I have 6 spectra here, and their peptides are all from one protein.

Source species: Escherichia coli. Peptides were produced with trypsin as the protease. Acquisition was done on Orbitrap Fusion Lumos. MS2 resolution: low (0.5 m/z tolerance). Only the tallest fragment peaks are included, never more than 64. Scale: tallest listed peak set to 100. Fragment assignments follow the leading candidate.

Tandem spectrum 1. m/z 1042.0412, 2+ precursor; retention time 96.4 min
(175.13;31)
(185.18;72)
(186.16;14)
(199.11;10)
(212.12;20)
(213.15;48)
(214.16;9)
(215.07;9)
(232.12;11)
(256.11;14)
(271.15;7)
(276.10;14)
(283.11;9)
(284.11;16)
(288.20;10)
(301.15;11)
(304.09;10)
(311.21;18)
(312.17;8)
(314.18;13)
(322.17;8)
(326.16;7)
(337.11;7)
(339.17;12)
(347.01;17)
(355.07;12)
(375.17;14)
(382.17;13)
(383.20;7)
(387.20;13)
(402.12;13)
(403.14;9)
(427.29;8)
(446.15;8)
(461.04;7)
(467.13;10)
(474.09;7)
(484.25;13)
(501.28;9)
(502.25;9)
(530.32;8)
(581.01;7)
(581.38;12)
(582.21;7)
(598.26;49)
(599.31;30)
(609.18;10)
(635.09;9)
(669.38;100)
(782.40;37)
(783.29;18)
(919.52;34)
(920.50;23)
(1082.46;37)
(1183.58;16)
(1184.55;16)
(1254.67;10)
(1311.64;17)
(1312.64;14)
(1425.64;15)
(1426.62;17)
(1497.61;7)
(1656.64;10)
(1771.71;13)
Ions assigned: 175.13 (y1 +R), 288.20 (y2 +L), 387.20 (y3 +V), 501.28 (y4 +N), 598.26 (y5 +P), 669.38 (y6 +A), 782.40 (y7 +I), 919.52 (y8 +H), 1082.46 (y9 +Y), 1183.58 (y10 +T), 1254.67 (y11 +A), 1311.64 (y12 +G), 1425.64 (y13 +N), 1656.64 (y15 +C[Carbamidomethyl]A), 1771.71 (y16 +D), 213.15 (b2 +IV), 312.17 (b3 +V), 427.29 (b4 +D), 271.15 (y2-NH3), 484.25 (y4-NH3), 185.18 (a2), 284.11 (a3), 783.29 (y7+i), 920.50 (y8+i), 1312.64 (y12+i), 1426.62 (y13+i)
Leading candidate: IVVDC[Carbamidomethyl]ANGATYHIAPNVLR [0.99]

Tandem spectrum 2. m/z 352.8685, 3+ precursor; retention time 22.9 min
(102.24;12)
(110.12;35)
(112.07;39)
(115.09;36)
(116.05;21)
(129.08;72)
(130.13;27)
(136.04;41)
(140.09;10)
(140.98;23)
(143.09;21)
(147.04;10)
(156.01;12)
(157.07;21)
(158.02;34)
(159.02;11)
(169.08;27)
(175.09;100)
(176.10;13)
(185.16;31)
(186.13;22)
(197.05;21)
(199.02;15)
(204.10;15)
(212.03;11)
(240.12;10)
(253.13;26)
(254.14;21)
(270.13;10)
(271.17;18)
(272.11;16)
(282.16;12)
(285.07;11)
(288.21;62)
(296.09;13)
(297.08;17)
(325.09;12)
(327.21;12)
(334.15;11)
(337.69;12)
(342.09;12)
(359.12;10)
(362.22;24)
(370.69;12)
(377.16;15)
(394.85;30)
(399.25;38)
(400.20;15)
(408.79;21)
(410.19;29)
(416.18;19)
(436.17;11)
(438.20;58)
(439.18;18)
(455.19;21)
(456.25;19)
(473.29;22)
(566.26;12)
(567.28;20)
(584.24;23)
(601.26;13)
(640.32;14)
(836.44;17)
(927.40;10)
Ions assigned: 175.09 (y1 +R), 288.21 (y2 +L), 416.18 (y3 +Q), 473.29 (y4 +G), 601.26 (y5 +Q), 927.40 (y8 +GLR), 584.24 (b5), 157.07 (y1-H2O), 271.17 (y2-NH3), 169.08 (b2-H2O), 282.16 (b3-H2O)
Leading candidate: EGLRQGQLR [0.99]

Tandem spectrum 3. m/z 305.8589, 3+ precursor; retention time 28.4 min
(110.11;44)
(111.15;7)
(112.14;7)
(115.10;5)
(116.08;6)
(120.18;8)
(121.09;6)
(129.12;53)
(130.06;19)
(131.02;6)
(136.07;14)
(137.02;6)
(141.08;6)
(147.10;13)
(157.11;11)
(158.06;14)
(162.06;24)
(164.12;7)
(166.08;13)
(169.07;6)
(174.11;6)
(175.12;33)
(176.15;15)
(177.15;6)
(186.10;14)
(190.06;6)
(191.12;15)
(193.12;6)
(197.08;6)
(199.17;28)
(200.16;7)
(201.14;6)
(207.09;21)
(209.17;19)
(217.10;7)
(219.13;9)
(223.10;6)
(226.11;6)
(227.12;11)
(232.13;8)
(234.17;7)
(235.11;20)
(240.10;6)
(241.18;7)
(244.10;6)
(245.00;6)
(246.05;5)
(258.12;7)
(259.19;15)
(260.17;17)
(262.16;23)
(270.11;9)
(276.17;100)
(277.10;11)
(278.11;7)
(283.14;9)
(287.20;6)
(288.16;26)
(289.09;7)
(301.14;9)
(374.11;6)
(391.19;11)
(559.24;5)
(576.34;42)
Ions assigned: 175.12 (y1 +R), 276.17 (y2 +T), 391.19 (y3 +D), 260.17 (y4²⁺ +K), 576.34 (y5 +G), 227.12 (b2 +II), 157.11 (y1-H2O), 158.06 (y1-NH3), 259.19 (y2-NH3), 209.17 (b2-H2O), 199.17 (b4²⁺ or a2)
Leading candidate: IIIGKDTR [0.99]

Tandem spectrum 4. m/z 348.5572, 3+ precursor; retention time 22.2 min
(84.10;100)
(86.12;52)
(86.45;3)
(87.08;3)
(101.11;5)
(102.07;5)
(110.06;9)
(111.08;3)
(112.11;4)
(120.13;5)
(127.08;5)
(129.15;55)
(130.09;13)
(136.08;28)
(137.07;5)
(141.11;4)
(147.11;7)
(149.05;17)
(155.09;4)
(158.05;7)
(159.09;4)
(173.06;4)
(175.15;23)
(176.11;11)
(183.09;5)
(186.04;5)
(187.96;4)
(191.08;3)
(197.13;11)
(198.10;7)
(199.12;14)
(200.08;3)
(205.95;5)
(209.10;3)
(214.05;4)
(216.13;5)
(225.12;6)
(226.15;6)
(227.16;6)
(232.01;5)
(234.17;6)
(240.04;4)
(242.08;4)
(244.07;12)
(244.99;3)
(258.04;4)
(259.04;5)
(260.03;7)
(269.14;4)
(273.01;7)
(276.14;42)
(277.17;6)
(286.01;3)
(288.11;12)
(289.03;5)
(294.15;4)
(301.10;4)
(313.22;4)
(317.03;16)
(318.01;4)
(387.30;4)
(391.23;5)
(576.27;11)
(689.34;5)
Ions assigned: 175.15 (y1 +R), 276.14 (y2 +T), 391.23 (y3 +D), 576.27 (y5 +GK), 689.34 (y6 +I), 242.08 (b2 +KI), 101.11 (a1), 86.12 (immonium L/I)
Leading candidate: KIIIGKDTR [0.99]

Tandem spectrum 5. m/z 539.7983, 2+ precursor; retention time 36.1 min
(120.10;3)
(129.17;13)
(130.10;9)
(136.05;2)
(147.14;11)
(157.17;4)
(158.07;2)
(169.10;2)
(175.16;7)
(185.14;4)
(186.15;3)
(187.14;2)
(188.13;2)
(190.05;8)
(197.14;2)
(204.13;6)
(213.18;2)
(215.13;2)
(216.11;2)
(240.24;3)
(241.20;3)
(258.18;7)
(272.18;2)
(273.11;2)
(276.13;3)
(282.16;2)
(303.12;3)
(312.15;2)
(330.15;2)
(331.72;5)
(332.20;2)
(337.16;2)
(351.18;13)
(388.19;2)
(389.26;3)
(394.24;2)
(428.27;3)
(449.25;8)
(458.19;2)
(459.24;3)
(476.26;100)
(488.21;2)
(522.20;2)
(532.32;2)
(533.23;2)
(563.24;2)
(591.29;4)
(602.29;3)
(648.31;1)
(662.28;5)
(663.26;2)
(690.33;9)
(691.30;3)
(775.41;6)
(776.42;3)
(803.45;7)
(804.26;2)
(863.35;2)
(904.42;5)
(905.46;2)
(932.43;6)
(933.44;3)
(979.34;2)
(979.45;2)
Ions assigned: 147.14 (y1 +K), 276.13 (y2 +E), 389.26 (y3 +L), 979.45 (y8), 157.17 (b2 +VG), 428.27 (b4 +DR), 591.29 (b5 +Y), 690.33 (b6 +V), 803.45 (b7 +L), 932.43 (b8 +E), 258.18 (y2-H2O), 775.41 (a7), 129.17 (a2 or y1-H2O), 136.05 (immonium Y), 691.30 (b6+i), 804.26 (b7+i), 933.44 (b8+i)
Leading candidate: VGDRYVLEK [0.99]

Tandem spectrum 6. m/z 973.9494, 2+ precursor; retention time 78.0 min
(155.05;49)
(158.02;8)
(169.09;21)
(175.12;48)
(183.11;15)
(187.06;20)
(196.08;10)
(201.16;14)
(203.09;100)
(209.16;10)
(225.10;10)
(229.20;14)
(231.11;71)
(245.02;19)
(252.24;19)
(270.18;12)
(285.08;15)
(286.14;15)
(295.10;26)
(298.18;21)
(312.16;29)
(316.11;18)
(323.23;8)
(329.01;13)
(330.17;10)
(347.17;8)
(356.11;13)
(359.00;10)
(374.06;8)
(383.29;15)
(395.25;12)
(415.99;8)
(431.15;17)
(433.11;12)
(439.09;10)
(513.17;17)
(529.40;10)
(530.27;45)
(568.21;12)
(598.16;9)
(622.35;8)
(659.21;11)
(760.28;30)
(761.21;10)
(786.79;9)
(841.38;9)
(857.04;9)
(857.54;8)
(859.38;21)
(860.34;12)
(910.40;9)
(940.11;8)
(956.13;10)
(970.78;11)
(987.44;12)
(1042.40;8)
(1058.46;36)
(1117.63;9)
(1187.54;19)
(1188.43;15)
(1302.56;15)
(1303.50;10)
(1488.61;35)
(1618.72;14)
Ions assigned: 175.12 (y1 +R), 383.29 (y3 +AH), 530.27 (y4 +F), 659.21 (y5 +E), 859.38 (y7 +VT), 987.44 (y8 +Q), 1058.46 (y9 +A), 1302.56 (y11 +DE), 1488.61 (y13 +GE), 231.11 (b2 +VM), 330.17 (b3 +V), 158.02 (y1-NH3), 295.10 (y2-NH3), 513.17 (y4-NH3), 841.38 (y7-H2O), 1618.72 (b15-NH3), 203.09 (a2), 431.15 (a4), 312.16 (y2 or b3-H2O), 760.28 (b7 or y6), 1187.54 (y10 or b11), 860.34 (y7+i), 1303.50 (y11+i)
Leading candidate: VMVEGEDEAQVTEFAHR [0.99]

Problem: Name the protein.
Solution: Phosphoglucosamine mutase (glmM, Q8X9L2).

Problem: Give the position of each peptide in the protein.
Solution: KIIIGKDTR (44-52), IIIGKDTR (45-52), IVVDCANGATYHIAPNVLR (177-195), EGLRQGQLR (269-277), VGDRYVLEK (306-314), VMVEGEDEAQVTEFAHR (421-437).

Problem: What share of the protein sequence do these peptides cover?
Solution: Coverage: 63 of 445 residues, 14%.